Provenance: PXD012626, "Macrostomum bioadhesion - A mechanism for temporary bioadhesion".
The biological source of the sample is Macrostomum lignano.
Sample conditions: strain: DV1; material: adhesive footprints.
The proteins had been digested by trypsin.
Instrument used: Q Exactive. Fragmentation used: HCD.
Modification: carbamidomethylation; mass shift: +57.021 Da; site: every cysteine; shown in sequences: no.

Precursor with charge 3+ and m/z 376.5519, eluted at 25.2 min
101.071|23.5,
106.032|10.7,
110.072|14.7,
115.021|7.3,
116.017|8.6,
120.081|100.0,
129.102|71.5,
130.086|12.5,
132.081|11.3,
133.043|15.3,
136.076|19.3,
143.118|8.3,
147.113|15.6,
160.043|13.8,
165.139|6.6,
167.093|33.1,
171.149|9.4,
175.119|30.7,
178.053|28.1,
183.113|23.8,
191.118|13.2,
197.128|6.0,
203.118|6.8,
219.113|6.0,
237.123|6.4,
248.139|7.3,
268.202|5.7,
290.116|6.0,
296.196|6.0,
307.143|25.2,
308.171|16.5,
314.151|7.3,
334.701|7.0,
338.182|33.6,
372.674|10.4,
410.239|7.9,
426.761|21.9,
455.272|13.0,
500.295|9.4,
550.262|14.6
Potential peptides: not identified